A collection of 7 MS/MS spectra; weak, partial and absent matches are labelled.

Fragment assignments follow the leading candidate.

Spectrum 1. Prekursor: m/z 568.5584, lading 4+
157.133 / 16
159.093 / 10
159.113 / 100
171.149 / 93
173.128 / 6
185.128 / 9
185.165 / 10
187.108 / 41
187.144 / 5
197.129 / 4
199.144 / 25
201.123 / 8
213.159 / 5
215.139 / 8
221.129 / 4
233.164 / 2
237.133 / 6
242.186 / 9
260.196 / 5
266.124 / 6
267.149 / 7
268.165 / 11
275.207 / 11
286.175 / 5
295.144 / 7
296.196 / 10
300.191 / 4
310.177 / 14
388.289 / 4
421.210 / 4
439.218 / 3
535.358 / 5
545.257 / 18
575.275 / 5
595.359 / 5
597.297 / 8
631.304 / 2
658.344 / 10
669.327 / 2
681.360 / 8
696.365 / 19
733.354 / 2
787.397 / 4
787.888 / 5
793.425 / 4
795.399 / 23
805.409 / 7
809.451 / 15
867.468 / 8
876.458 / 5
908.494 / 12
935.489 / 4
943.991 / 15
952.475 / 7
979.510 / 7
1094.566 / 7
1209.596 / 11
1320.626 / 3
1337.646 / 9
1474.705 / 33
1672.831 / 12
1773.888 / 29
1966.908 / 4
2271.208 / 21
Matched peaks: 159.09 = imm. W, 159.11 = internal-VS-CO, 171.15 = a2+, 173.13 = internal-TV-CO, 185.17 = internal-VL-CO, 187.11 = internal-VS, 187.14 = internal-LT-CO, 197.13 = internal-LT-H2O, 199.14 = b2+, 201.12 = internal-TV, 213.16 = internal-VL, 215.14 = internal-LT, 237.13 = internal-VH, 266.12 = internal-HQ, 268.17 = b3-H2O+, 286.18 = b3+, 300.19 = internal-SVL, 310.18 = y2+, 421.21 = y3-H2O+, 439.22 = y3+, 669.33 = y10++, 681.36 = y5+, 787.40 = y12++, 795.40 = y6+, 943.99 = y15++, 1094.57 = y8+, 1209.60 = y9+, 1320.63 = y10-NH3+, 1337.65 = y10+, 1474.71 = y11+, 1672.83 = y13+, 1773.89 = y14+, 2271.21 = parent+
Hits:
  VVSVLTVVHQDWLNGK[Carbamidomethyl]EYK - 75%

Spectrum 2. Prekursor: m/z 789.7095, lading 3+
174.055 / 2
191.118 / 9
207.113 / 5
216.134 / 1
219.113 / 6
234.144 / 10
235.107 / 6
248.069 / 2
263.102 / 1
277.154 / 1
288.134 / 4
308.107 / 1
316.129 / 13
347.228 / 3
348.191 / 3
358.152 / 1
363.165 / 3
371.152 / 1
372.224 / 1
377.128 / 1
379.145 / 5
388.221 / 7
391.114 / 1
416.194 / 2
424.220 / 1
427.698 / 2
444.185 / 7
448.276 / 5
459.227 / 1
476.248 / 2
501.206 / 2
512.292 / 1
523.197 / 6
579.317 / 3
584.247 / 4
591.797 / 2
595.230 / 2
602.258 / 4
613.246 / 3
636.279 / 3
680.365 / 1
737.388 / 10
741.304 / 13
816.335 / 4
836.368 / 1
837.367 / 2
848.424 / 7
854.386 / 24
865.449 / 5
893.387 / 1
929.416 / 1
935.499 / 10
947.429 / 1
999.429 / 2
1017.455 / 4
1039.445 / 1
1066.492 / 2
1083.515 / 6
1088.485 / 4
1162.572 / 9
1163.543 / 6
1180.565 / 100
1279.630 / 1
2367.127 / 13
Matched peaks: 191.12 = a2+, 207.11 = internal-SF-CO, 216.13 = y2-H2O+, 219.11 = b2+, 234.14 = y2+, 235.11 = internal-SF, 248.07 = internal-C[Carbamidomethyl]S, 277.15 = internal-IY, 288.13 = internal-PW[Dioxidation]-CO, 308.11 = internal-FC[Carbamidomethyl], 316.13 = internal-PW[Dioxidation], 347.23 = y3+, 348.19 = internal-IYA, 363.17 = internal-SFQ, 379.15 = b3+, 424.22 = y8-H2O++, 444.19 = internal-PW[Dioxidation]Q, 448.28 = y4+, 476.25 = internal-SFQI, 501.21 = internal-PW[Dioxidation]QG, 523.20 = internal-C[Carbamidomethyl]SFQ, 579.32 = y5+, 595.23 = b5-H2O+, 602.26 = internal-PW[Dioxidation]QGT, 613.25 = b5+, 680.37 = y6+, 737.39 = y7+, 741.30 = b6+, 836.37 = b7-H2O+, 837.37 = b7-NH3+, 848.42 = y8-NH3+, 854.39 = b7+, 865.45 = y8+, 999.43 = b8-H2O+, 1017.46 = b8+, 1066.49 = y9-NH3+, 1083.52 = y9+, 1088.49 = b9+, 1162.57 = y10-H2O+, 1163.54 = y10-NH3+, 1180.57 = y10+, 1279.63 = y11+, 2367.13 = parent+
Hits:
  AFC[Carbamidomethyl]SFQIYAVPW[Dioxidation]QGTMTLSK - 90%
PTMs: carbamidomethylation on C3 and dioxidation on W12
Formula: C108H159N25O31S2
Explained intensity: 86%

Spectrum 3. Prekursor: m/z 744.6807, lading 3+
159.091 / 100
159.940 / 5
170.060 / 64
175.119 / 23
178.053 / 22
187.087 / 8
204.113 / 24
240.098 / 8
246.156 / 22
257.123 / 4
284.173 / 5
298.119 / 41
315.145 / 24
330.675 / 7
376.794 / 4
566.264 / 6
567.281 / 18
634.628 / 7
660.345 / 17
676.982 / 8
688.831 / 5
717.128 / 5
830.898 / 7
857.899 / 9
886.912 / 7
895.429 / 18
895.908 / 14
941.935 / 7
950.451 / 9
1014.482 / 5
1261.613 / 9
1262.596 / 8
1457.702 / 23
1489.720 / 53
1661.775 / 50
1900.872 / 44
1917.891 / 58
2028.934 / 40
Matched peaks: 159.09 = imm. W, 175.12 = y1+, 246.16 = y2+, 257.12 = internal-QQ, 298.12 = b2-NH3+, 315.15 = b2+, 330.68 = y5++, 567.28 = y9++, 660.35 = y5+, 688.83 = y11++, 886.91 = y15-NH3++, 895.43 = y15++, 950.45 = y16-H2O++, 1489.72 = y12+, 1661.78 = y14+, 1900.87 = y16-NH3+, 1917.89 = y16+, 2028.93 = y17-NH3+
Hits:
  WQQQGDLQDTKEN[Deamidated]REEAR - 99%
PTMs: deamidation on N13
Formula: C91H142N30O36
Explained intensity: 68%

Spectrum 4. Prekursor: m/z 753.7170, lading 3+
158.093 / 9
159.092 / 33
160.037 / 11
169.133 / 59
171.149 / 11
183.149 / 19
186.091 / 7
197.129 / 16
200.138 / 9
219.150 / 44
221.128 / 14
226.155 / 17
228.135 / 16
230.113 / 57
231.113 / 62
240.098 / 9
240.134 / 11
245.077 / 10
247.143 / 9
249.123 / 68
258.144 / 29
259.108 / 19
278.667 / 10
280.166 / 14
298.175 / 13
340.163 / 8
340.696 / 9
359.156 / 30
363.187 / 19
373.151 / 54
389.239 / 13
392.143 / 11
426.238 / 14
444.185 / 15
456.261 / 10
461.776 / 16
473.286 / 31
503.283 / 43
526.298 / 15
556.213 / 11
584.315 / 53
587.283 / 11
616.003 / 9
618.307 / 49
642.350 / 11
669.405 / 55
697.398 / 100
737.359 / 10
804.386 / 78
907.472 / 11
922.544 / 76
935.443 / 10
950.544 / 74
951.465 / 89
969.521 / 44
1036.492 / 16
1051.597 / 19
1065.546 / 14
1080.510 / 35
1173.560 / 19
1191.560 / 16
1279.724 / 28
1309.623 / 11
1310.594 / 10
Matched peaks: 159.09 = imm. W, 169.13 = internal-PV-CO, 197.13 = internal-PV, 200.14 = internal-NL-CO, 228.14 = internal-NL, 230.11 = internal-TQ, 258.14 = y2-H2O+, 280.17 = internal-PVT-H2O, 298.18 = internal-PVT, 340.70 = b5-NH3++, 359.16 = internal-TQE, 389.24 = y3+, 426.24 = b7++, 456.26 = b3+, 503.28 = y4+, 526.30 = b9++, 584.32 = b4+, 618.31 = y5+, 669.41 = a5+, 697.40 = b5+, 804.39 = y6+, 922.54 = a8+, 950.54 = b8+, 951.47 = y7+, 1036.49 = y17-NH3++, 1051.60 = b9+, 1080.51 = y8+, 1309.62 = y10+
Hits:
  [Carbamidomethyl]-LREQLGPVTQEFWDNLEK - 40%
  LRE[Carbamidomethyl]QLGPVTQEFWDNLEK - 25%
The site of the modification is ambiguous.

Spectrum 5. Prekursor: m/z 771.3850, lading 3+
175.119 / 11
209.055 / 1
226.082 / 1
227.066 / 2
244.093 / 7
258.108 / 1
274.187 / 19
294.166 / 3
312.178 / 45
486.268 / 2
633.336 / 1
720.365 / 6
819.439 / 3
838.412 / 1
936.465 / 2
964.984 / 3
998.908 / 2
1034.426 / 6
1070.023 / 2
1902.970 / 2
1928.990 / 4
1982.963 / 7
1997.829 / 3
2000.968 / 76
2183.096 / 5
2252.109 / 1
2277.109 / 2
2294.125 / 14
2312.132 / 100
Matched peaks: 175.12 = y1+, 258.11 = b3+, 294.17 = y2-H2O+, 312.18 = y2+, 838.41 = b14++, 1982.96 = b17-H2O+, 2000.97 = b17+, 2183.10 = y18+, 2312.13 = parent+
Hits:
  EGAIHREELVYELNPLDHR with a sodium ion in place of a proton (+21.982 Da); the site is not settled - 40%

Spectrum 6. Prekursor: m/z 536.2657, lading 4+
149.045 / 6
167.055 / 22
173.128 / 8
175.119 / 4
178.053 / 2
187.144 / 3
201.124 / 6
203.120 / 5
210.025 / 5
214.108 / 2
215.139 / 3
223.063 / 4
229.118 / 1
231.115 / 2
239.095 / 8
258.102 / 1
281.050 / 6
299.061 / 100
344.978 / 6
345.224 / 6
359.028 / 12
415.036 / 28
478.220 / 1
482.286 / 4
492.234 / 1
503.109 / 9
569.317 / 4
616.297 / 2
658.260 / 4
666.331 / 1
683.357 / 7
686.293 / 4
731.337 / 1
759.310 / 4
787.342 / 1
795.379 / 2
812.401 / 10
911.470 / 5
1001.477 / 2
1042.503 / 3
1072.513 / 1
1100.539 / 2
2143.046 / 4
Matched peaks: 175.12 = y1+, 345.22 = y3+, 482.29 = y4+, 492.23 = b9-H2O++, 569.32 = y5+, 616.30 = b11++, 666.33 = y6-NH3+, 683.36 = y6+, 686.29 = b6+, 787.34 = b7+, 795.38 = y7-NH3+, 812.40 = y7+, 911.47 = y8+, 1001.48 = b9+, 1042.50 = y9+, 1100.54 = b10+
Hits:
  M[Oxidation]RPSTD[Dehydrated]TITVMVENSHGLR - 40%
  M[Oxidation]RPS[Dehydrated]TDTITVMVENSHGLR - 20%
  M[Oxidation]RPST[Dehydrated]DTITVMVENSHGLR - 15%
  MRP[Oxidation]S[Dehydrated]TDTITVMVENSHGLR - 5%
The site of the modification is ambiguous.

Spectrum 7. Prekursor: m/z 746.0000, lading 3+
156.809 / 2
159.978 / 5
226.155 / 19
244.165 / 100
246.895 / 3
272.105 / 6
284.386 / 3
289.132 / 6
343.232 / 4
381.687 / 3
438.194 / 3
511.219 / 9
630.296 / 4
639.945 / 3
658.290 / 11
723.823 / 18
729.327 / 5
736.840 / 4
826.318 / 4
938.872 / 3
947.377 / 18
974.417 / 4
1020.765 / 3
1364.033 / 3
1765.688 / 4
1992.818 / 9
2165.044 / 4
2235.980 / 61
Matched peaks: 226.16 = y2-H2O+, 244.17 = y2+, 272.11 = b2-NH3+, 289.13 = b2+, 343.23 = y3+, 826.32 = b14++, 938.87 = b16-NH3++, 947.38 = b16++, 1992.82 = b17+, 2235.98 = parent+
Hits:
  KC[Carbamidomethyl]SYTEDAQC[Carbamidomethyl]IDGTIEVPK plus a sodium ion in place of a proton (+21.982 Da), site not determined - 40%

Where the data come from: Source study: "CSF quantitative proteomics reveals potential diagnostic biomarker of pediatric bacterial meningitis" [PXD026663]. Sample source (organism): Homo sapiens. Proteins were proteolysed with trypsin. MS used: Q Exactive. Processing: isotope clusters collapsed and converted to charge 1; other peaks left as measured.